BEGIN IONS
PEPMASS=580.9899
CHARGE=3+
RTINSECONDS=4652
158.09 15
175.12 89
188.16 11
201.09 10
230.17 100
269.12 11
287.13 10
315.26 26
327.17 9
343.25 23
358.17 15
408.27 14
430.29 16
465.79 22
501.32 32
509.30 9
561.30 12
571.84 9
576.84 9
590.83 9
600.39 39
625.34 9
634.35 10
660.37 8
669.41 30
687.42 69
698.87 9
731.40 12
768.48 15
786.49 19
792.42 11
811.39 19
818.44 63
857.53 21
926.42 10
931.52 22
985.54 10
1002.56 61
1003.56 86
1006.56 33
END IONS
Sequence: (tmt)-K(tmt)LDDSYSEAVR
Reliability: 99%
Other possibilities: nothing close
Modified residues: a TMT 6/10/11-plex tag on the N-terminus and a TMT 6/10/11-plex tag on K1 | Molecular formula: C70[13C]8H127N17[15N]2O25 | Precursor error: +1.1 ppm | Matched intensity: 32% | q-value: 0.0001 | Measured neutral mass: 1739.948 Da | Order not shown by the fragments: K1-D3, A9-V10
Fragment matches: 230.17 is whole tag | 175.12 is y_1 | 465.79 is b_4++ | 811.39 is y_7 | 158.09 is y_1-NH3 | 408.27 is b_3++ | 561.30 is y_5 | 926.42 is y_8 | 634.35 is b_7++ | 590.83 is b_6++ | 698.87 is b_8++ | 509.30 is b_5++ | 625.34 is b_7-H2O++
Apparently also in the isolation window: (tmt)-ISAVSVAER [z=2] - 430.29 is b_2 | 501.32 is b_3 | 600.39 is b_4 | 660.37 is y_6 | 687.42 is b_5 | 731.40 is y_7 | 786.49 is b_6 | 818.44 is y_8 | 857.53 is b_7

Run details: Biological source: Sus scrofa domesticus. Digestion enzyme: trypsin. The peptide ions were fragmented by HCD; the mass spectrometer was Orbitrap Fusion Lumos.